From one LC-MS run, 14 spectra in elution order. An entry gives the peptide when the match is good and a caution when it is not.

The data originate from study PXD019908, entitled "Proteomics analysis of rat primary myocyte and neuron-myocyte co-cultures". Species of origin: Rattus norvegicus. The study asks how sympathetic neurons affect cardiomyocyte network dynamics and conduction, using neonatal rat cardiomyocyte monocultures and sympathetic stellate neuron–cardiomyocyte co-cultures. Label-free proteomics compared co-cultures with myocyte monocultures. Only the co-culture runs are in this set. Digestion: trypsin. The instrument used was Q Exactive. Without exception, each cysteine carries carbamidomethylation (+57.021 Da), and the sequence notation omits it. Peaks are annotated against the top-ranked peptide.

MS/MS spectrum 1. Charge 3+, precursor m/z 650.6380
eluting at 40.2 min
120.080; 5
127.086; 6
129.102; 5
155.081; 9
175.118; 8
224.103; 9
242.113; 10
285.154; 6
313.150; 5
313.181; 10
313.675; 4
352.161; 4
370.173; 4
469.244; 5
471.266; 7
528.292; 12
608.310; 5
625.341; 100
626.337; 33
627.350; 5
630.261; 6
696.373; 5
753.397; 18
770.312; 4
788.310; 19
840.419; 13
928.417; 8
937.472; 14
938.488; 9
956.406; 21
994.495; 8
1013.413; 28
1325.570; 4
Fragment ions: 127.09 internal GP-CO | 155.08 internal GP | 175.12 y_1+ | 224.10 internal GPS-H2O | 242.11 internal GPS | 313.15 internal AGPS | 469.24 y_11++ | 471.27 y_5+ | 528.29 y_6+ | 608.31 y_7-NH3+ | 625.34 y_7+ | 696.37 y_8+ | 753.40 y_9+ | 770.31 b_8-H2O+ | 788.31 b_8+ | 840.42 y_10+ | 937.47 y_11+ | 956.41 b_10+ | 994.50 y_12+ | 1013.41 b_11+ | 1325.57 b_15+
Candidates:
1) N[Deamidated]GDRGETGPAGPSGAPGPAGAR, probability 0.80
2) anything else, probability 0.20
Neutral mass: 1948.892 Da

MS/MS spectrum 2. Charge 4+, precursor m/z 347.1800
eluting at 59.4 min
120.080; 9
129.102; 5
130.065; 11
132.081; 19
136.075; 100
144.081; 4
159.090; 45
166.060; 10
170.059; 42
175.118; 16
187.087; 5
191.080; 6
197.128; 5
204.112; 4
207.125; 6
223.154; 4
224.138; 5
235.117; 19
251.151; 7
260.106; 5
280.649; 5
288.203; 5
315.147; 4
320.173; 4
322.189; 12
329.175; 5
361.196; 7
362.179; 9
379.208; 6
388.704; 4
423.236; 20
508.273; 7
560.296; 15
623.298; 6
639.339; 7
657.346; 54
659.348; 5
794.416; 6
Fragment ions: 120.08 imm(F) | 136.08 imm(Y) | 159.09 imm(W) | 175.12 y_1+ | 207.13 internal HP-CO | 223.15 internal IH-CO | 235.12 internal HP | 251.15 internal IH | 280.65 y_4++ | 315.15 internal WQ | 320.17 y_5-H2O++ | 322.19 y_2+ | 329.18 y_5++ | 379.21 internal QIH | 388.70 y_6-H2O++ | 423.24 y_3+ | 560.30 y_4+ | 639.34 y_5-H2O+ | 657.35 y_5+ | 794.42 y_6+
Candidates:
1) YWQIHPHTFR at M+1, probability 0.98
Modifications: none; From protein: Decorin (Dcn, Q01129); Location: 331-340; Neutral mass: 1384.691 Da (M+1 peak)

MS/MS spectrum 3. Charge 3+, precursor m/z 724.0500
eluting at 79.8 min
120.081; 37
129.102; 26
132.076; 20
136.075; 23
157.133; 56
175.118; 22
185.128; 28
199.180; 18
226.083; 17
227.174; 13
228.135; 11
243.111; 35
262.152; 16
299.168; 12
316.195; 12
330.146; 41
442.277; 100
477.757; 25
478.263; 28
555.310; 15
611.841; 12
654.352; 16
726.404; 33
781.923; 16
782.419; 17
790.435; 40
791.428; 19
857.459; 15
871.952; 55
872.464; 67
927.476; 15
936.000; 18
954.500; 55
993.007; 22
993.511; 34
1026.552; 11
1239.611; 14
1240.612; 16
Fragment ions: 136.08 imm(Y) | 157.13 a_2+ | 175.12 y_1+ | 185.13 b_2+ | 228.14 internal LN | 299.17 b_3+ | 442.28 y_4+ | 555.31 y_10++ | 611.84 y_11++ | 654.35 y_6+ | 726.40 y_13++ | 781.92 y_14-NH3++ | 782.42 y_14-NH3++ 13C | 790.44 y_14++ | 871.95 y_15++ | 927.48 y_16-NH3++ | 936.00 y_16++ | 993.01 y_17++ | 993.51 y_17++ 13C
Candidates:
1) ALNQYQTQLGELRPDLGPR at M+1, probability 0.98
Modifications: none; From protein: procollagen-proline 3-dioxygenase (P3h3, A0AA76ENW5); Location: 352-370; Neutral mass: 2169.128 Da (M+1 peak)

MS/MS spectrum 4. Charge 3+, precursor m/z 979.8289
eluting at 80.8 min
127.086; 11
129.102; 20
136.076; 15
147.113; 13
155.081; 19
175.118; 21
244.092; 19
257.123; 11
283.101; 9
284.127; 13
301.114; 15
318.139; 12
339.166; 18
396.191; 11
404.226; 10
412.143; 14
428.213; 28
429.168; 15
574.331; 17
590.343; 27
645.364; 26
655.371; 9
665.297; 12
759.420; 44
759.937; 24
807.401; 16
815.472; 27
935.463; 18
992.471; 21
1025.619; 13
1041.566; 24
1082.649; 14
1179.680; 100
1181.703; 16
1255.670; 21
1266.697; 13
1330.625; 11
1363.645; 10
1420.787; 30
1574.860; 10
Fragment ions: 127.09 internal GP-CO | 155.08 internal GP | 175.12 y_1+ | 244.09 b_3+ | 257.12 internal AGQ | 283.10 b_4-H2O+ | 301.11 b_4+ | 339.17 internal PPGS | 404.23 y_4+ | 412.14 b_5-NH3+ | 428.21 internal P[Oxidation]GEK | 429.17 b_5+ | 574.33 y_6+ | 590.34 y_13++ | 645.36 y_7+ | 759.42 y_17++ | 815.47 y_9+ | 1025.62 y_11+ | 1041.57 y_24++ | 1082.65 y_12+ | 1179.68 y_13+ | 1266.70 y_14+ | 1363.65 b_15+ | 1420.79 y_16+ | 1574.86 y_18+
Candidates:
1) GDAGQP[Oxidation]GEKGPPGAQGPPGSPGPLGIAGLTGAR, probability 0.40
2) GDAGQPGEKGPP[Oxidation]GAQGPPGSPGPLGIAGLTGAR, probability 0.20
3) anything else, probability 0.40
Same sequence; the site is what is uncertain.
Neutral mass: 2936.465 Da

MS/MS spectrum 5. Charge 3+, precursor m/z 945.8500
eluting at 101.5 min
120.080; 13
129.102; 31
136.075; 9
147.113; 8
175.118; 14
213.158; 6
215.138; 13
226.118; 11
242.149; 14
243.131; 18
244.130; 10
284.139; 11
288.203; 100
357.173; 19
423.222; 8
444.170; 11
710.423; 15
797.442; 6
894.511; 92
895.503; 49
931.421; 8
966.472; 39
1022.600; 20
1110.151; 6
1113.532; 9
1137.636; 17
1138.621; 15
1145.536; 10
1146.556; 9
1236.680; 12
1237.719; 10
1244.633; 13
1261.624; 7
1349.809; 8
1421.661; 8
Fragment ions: 175.12 y_1+ | 213.16 internal LV | 215.14 a_2+ | 242.15 internal LQ | 243.13 b_2+ | 244.13 internal DK | 288.20 y_2+ | 357.17 b_3+ | 423.22 internal PPLD | 710.42 y_6+ | 797.44 y_7+ | 894.51 y_8+ | 931.42 b_8+ | 1022.60 y_9+ | 1137.64 y_10+ | 1145.54 b_10+ | 1236.68 y_11+ | 1244.63 b_11+
Candidates:
1) IENMEDKATLVLQIVDKPSPPLDIR at M+1, probability 0.95
Modifications: none; From protein: Myosin-binding protein C, cardiac-type (Mybpc3, P56741); Location: 1049-1073; Neutral mass: 2834.528 Da (M+1 peak)

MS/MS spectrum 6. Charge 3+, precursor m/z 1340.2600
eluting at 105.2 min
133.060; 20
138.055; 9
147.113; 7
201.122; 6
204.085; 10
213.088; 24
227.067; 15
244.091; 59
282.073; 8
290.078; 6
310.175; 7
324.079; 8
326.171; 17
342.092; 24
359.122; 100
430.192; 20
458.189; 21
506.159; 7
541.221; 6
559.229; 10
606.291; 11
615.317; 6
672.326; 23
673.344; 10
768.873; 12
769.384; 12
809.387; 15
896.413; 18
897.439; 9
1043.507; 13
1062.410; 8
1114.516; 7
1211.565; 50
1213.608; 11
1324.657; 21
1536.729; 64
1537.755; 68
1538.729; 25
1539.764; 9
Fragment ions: 147.11 y_1+ | 201.12 internal VT | 213.09 internal PD | 227.07 b_2-NH3+ | 244.09 b_2+ | 290.08 internal CE | 310.18 y_2+ | 326.17 internal PDL | 342.09 b_3-NH3+ | 359.12 b_3+ | 430.19 a_4+ | 458.19 b_4+ | 541.22 b_5-H2O+ | 559.23 b_5+ | 606.29 y_11++ | 615.32 y_5+ | 672.33 y_6+ | 768.87 y_14++ | 809.39 y_7+ | 896.41 y_8+ | 1043.51 y_9+ | 1062.41 b_9+ | 1114.52 y_10+ | 1211.57 y_11+ | 1324.66 y_12+ | 1536.73 y_14+
Candidates:
1) DQDVTDCEVNSLACLSQTANCVPDLPAFSHGGFTYK at M+2, probability 0.65
2) DQDVTDCEVNSLACLSQTAN[Deamidated]CVPDLPAFSHGGFTYK at M+1, probability 0.10
3) DQDVTDCEVN[Deamidated]SLACLSQTANCVPDLPAFSHGGFTYK at M+1, probability 0.10
4) anything else, probability 0.15
The 1 Da shift has two readings: isotope or deamidation.
From protein: Amine oxidase [copper-containing] 3 (Aoc3, O08590); Location: 728-763; Neutral mass: 4017.758 Da (M+2 peak)

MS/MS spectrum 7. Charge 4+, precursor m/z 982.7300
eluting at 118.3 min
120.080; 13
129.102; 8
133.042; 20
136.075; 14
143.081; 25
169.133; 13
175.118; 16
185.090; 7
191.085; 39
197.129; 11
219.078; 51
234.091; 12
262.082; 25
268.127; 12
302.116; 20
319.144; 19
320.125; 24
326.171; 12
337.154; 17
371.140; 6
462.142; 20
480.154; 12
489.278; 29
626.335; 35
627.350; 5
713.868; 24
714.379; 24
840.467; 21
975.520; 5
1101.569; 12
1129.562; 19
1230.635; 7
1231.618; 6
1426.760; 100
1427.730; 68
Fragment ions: 120.08 imm(F) | 133.04 imm(C(cam)) | 169.13 internal VP-CO | 175.12 y_1+ | 185.09 internal PS | 191.09 a_2+ | 197.13 internal VP | 219.08 b_2+ | 234.09 internal TC-CO | 262.08 internal TC | 302.12 b_3-H2O+ | 320.13 b_3+ | 326.17 internal PVE | 462.14 b_4-H2O+ | 480.15 b_4+ | 489.28 y_5+ | 626.34 y_6+ | 713.87 y_13++ | 840.47 y_8+ | 1101.57 y_10+ | 1230.64 y_11+ | 1426.76 y_13+
Candidates:
1) SMTCPSTGLEEDILTHIGNVASSVPVENFTIHGGLSR at M+2, probability 0.75
2) SMTCPSTGLEEDILTHIGN[Deamidated]VASSVPVENFTIHGGLSR at M+1, probability 0.10
The 1 Da shift has two readings: isotope or deamidation.
Neutral mass: 3926.891 Da (M+2 peak)

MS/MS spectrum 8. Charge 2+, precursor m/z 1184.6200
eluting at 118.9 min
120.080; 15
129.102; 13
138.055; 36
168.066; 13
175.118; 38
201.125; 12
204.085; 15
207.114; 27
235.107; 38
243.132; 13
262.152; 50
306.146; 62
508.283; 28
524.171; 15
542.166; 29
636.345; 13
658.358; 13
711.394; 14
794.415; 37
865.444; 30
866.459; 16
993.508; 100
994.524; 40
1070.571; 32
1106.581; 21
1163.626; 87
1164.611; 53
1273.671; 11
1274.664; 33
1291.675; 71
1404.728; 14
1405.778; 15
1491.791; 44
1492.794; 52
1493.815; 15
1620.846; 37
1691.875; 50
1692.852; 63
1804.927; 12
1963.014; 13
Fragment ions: 120.08 imm(F) | 175.12 y_1+ | 201.13 internal SI | 207.11 a_2+ | 235.11 b_2+ | 262.15 y_2+ | 306.15 b_3+ | 508.28 y_4+ | 636.35 y_5+ | 658.36 b_7-H2O+ | 794.42 y_7+ | 865.44 y_8+ | 993.51 y_10+ | 1106.58 y_11+ | 1163.63 y_12+ | 1273.67 y_13-H2O+ | 1274.66 y_13-NH3+ | 1291.68 y_13+ | 1491.79 y_15+ | 1492.79 y_15+ 13C | 1620.85 y_16+ | 1691.88 y_17+ | 1804.93 y_18+ | 1963.01 y_20+
Candidates:
1) SFAVGTLAESIQGLGAASAQFVSR at M+1, probability 0.99
Modifications: none; From protein: Importin 4 (Predicted), isoform CRA_b (Ipo4, A6KH24); Location: 876-899; Neutral mass: 2367.225 Da (M+1 peak)

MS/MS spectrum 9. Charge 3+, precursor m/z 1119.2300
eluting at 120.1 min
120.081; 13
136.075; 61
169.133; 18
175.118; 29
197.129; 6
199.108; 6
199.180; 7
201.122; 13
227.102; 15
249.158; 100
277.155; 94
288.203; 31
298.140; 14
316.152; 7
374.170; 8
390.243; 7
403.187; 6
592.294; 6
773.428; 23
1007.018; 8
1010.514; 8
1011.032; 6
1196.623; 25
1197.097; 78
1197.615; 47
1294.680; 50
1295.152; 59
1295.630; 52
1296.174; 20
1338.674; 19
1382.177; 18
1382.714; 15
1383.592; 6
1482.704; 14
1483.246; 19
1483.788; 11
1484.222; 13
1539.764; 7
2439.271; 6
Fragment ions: 120.08 imm(F) | 136.08 imm(Y) | 169.13 internal PV-CO | 175.12 y_1+ | 197.13 internal PV | 199.11 internal PE-CO | 201.12 internal LS | 227.10 internal PE | 249.16 a_2+ | 277.16 b_2+ | 288.20 y_2+ | 298.14 internal LSD-H2O | 316.15 internal LSD | 374.17 internal PEF | 390.24 b_3+ | 592.29 b_5+ | 773.43 y_6+ | 1010.51 y_17++ | 1197.10 y_20++ | 1295.15 y_22++ | 1338.67 y_23++ | 1382.18 y_24++ | 1539.76 y_27++
Candidates:
1) YILSDSSPVPEFPVAYLTSEN[Deamidated]RDVWAELR at M+1, probability 0.90
Modifications: deamidation on N21; From protein: Carnitine O-palmitoyltransferase 2, mitochondrial (Cpt2, P18886); Location: 275-303; Neutral mass: 3354.668 Da (M+1 peak)

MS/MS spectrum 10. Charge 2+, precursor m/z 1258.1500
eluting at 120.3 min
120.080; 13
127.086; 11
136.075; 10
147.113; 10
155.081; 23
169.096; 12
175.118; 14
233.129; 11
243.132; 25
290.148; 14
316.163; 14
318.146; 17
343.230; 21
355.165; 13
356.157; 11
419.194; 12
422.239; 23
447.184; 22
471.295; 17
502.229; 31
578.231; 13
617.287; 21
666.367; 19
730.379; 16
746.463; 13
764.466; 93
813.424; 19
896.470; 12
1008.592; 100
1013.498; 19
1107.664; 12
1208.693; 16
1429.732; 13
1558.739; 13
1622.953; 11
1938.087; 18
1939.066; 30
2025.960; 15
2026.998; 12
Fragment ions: 120.08 imm(F) | 127.09 a_2+ | 136.08 imm(Y) | 147.11 y_1+ | 155.08 b_2+ | 169.10 internal PA | 243.13 internal EL | 290.15 a_3+ | 316.16 internal PAF | 318.15 b_3+ | 343.23 y_3+ | 419.19 a_4+ | 422.24 internal PPVGA | 447.18 b_4+ | 471.30 y_5+ | 578.23 b_5+ | 764.47 y_8+ | 1008.59 y_10+ | 1107.66 y_11+ | 1208.69 y_12+ | 1938.09 y_19+ | 2027.00 b_19-H2O+
Candidates:
1) GPYEMPAFTAELTVPFPPVGAPVK, probability 0.90
Modifications: none; From protein: Collagen type VIII alpha 1 chain (Col8a1, A0A8I6AA24); Location: 610-633; Neutral mass: 2514.285 Da; Specificity: one end was not made by the enzyme

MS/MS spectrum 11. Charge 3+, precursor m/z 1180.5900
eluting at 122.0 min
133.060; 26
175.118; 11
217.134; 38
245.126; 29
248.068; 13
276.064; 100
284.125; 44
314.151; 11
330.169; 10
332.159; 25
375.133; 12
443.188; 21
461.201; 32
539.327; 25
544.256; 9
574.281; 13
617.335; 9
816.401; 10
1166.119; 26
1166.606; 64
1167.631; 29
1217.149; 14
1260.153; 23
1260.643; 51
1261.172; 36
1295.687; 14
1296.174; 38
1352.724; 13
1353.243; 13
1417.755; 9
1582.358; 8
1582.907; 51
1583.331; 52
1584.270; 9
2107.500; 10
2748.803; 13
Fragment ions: 175.12 y_1+ | 248.07 a_2+ | 276.06 b_2+ | 314.15 internal PFS-H2O | 332.16 internal PFS | 375.13 b_3+ | 461.20 internal PFSE | 539.33 y_5+ | 1166.61 y_22++ | 1217.15 y_23++ | 1260.64 y_24++ | 1296.17 y_25++ | 1352.72 y_26++
Candidates:
1) DCVPFSELASTPSGAFFQ[Deamidated]GISFPEISARPPLGR at M+1, probability 0.75
2) DCVPFSELASTPSGAFFQGISFPEISARPPLGR at M+2, probability 0.15
The 1 Da shift has two readings: isotope or deamidation.
From protein: Solute carrier family 25 member 3 (Tmpo, A0A8I6AFR4); Location: 201-233; Neutral mass: 3538.748 Da (M+1 peak)

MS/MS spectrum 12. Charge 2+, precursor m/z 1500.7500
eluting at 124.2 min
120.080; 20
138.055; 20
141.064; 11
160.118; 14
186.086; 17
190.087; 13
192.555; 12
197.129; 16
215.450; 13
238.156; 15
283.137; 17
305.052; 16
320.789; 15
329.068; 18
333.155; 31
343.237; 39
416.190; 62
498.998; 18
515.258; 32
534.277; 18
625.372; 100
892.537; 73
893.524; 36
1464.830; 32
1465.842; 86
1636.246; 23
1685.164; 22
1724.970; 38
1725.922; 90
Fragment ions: 120.08 imm(F) | 186.09 b_2+ | 197.13 internal PV | 333.16 b_3+ | 343.24 y_3+ | 416.19 b_4-H2O+ | 515.26 b_5-H2O+ | 625.37 y_6+ | 892.54 y_9+ | 1464.83 y_14+ | 1465.84 y_14+ 13C | 1724.97 y_16+
Candidates:
1) NAFTVLAM[Oxidation]MDYPYPTNFLGPLPANPVK at M+3, probability 0.50
2) NAFTVLAMM[Oxidation]DYPYPTNFLGPLPANPVK at M+3, probability 0.40
Same sequence; the site is what is uncertain.
From protein: Dipeptidyl peptidase 2 (Dpp7, Q9EPB1); Location: 274-300; Neutral mass: 2999.485 Da (M+3 peak)

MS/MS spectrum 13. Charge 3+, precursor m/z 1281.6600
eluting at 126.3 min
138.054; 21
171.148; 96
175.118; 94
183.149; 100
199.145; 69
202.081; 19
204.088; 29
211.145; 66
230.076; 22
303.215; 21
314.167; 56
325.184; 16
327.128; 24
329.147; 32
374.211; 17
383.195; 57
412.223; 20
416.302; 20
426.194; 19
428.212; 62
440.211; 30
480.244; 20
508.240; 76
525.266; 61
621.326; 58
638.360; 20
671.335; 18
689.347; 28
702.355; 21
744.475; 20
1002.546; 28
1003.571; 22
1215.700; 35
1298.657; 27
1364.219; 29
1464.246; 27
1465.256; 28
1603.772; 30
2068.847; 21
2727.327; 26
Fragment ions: 171.15 a_2+ | 175.12 y_1+ | 183.15 internal PI-CO | 199.15 b_2+ | 202.08 internal DN-CO | 211.15 internal PI | 230.08 internal DN | 303.22 y_2+ | 314.17 b_3+ | 327.13 internal DNP | 329.15 internal VDN | 374.21 internal PIY | 416.30 y_3+ | 428.21 b_4+ | 508.24 b_5-NH3+ | 525.27 b_5+ | 621.33 b_6-NH3+ | 638.36 b_6+ | 744.48 y_6+ | 1002.55 y_8+ | 1464.25 y_27++
Candidates:
1) VVDNPIYLSDMGAALTGAESHELQDVLEETNILKR at M+2, probability 0.90
Modifications: none; From protein: Lon protease homolog, mitochondrial (Lonp1, Q924S5); Location: 314-348; Neutral mass: 3841.958 Da (M+2 peak)

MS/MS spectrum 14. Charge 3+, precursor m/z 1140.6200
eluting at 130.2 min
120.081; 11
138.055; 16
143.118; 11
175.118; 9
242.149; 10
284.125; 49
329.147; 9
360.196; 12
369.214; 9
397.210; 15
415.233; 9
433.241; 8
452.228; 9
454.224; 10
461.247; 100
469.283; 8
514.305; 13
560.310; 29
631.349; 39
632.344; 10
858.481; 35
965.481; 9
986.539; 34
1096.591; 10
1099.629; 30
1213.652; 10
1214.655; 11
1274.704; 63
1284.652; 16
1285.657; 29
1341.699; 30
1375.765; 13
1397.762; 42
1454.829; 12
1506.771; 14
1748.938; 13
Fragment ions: 175.12 y_1+ | 242.15 internal LQ | 284.13 internal PAD | 360.20 y_3+ | 454.22 internal PADIG | 461.25 y_4+ | 560.31 y_5+ | 631.35 y_6+ | 858.48 y_8+ | 986.54 y_9+ | 1099.63 y_10+ | 1213.65 y_11+ | 1214.66 y_11+ 13C | 1284.65 b_11+ | 1285.66 b_11+ 13C | 1341.70 y_12+ | 1397.76 b_12+ | 1454.83 y_13+
Candidates:
1) YLDLSHNNLTLLPADIGLLQNLQNLAVTANR at M+2, probability 0.85
2) anything else, probability 0.15
Modifications: none; From protein: Volume-regulated anion channel subunit LRRC8A (Lrrc8a, Q4V8I7); Location: 689-719; Neutral mass: 3418.838 Da (M+2 peak)